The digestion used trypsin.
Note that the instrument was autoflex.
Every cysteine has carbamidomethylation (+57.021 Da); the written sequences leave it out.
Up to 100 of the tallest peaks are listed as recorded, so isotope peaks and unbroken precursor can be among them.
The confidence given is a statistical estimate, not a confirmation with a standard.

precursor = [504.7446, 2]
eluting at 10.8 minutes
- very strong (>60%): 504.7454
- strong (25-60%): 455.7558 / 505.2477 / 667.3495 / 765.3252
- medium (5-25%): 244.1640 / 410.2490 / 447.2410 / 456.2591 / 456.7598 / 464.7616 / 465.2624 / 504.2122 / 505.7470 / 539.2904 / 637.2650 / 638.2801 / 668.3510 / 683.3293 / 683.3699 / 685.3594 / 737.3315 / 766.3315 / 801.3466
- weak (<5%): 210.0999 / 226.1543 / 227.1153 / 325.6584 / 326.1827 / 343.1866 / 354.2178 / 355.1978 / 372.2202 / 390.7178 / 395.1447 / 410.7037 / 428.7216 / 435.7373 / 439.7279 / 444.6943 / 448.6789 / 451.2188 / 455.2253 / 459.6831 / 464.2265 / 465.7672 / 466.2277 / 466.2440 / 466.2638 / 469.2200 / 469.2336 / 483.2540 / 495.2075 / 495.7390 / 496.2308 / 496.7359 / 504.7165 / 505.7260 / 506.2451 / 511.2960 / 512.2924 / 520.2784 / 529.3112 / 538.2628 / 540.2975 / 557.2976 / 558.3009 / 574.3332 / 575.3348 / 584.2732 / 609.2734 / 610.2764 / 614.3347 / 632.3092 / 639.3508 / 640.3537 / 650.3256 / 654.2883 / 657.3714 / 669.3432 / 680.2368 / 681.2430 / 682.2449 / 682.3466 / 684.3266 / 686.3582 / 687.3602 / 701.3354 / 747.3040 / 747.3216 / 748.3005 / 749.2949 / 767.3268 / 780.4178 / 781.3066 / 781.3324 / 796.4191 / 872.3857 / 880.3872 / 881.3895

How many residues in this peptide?
The peptide is 8 residues long.

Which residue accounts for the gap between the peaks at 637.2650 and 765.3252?
Subtraction gives 128.0602, which matches the residue mass of glutamine (Q) (128.0586).

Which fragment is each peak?
226.15 y2-H2O, 244.16 y2, 355.20 y3-NH3, 372.22 y3, 395.14 b3, 410.25 b4-H3PO4, 455.76 precursor-H3PO4 2+, 456.26 precursor-H3PO4 2+ isotope, 456.76 precursor-H3PO4 2+ 2nd isotope, 469.23 y7 2+, 483.25 y4-H2O, 495.74 precursor-H2O 2+, 496.23 precursor-NH3 2+, 496.74 precursor-NH3 2+ isotope, 504.75 precursor 2+, 505.25 precursor 2+ isotope, 505.75 precursor 2+ 2nd isotope, 506.25 precursor 2+ 3rd isotope, 539.29 b5-H3PO4, 540.30 b5-H3PO4 isotope, 609.27 a5, 610.28 a5 isotope, 637.27 b5, 667.35 b6-H3PO4, 668.35 b6-H3PO4 isotope, 683.37 y6-H3PO4, 737.33 a6, 747.32 b6-H2O, 748.30 b6-NH3, 765.33 b6, 766.33 b6 isotope, 781.33 y6

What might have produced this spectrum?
{"ARS(+79.97)LEQPK": "high, 99%"}

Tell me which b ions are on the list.
b3, b5 and b6.

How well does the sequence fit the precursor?
Calculated m/z 504.7473 implies an error of -5.4 ppm.

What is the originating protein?
Striated muscle preferentially expressed protein kinase (SPEG, Q15772), residues 433 to 440.